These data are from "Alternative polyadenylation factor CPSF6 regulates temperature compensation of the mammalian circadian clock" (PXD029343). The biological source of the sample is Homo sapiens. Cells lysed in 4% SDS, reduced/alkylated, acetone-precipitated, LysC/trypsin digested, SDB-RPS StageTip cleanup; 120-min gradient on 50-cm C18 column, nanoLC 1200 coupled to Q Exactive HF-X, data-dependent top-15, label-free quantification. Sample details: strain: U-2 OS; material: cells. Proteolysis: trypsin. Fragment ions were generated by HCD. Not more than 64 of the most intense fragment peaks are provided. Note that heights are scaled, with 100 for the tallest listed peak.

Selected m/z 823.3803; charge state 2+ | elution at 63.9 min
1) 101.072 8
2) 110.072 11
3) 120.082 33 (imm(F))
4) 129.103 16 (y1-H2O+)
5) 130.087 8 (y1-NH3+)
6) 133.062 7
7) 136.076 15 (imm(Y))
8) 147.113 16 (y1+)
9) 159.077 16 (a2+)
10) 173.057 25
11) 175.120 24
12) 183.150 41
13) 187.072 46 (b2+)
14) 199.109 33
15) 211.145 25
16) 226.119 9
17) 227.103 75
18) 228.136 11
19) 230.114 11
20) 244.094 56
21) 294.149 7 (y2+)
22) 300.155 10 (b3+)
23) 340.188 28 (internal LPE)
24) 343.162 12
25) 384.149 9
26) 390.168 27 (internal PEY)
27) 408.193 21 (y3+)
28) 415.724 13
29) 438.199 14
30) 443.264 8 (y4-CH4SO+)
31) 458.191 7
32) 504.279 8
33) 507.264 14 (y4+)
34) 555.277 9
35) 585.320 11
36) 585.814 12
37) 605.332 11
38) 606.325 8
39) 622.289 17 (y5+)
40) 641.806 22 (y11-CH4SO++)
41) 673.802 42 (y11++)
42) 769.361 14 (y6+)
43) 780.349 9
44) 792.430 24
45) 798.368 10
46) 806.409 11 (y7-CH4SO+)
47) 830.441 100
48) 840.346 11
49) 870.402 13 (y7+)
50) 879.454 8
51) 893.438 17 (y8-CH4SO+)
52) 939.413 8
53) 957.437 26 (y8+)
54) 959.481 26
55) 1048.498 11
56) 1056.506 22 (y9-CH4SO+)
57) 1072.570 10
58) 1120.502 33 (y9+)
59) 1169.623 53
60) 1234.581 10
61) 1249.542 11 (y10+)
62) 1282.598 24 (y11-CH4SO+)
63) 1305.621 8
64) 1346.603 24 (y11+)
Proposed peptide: DALPEYSTFDVNM[+15.9949]K
P(correct): 0.99
Mods: oxidation on M13
Chemical formula: C72H108N16O26S
Theoretical neutral mass: 1644.7341 Da
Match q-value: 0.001
Neutral mass: 1644.746 Da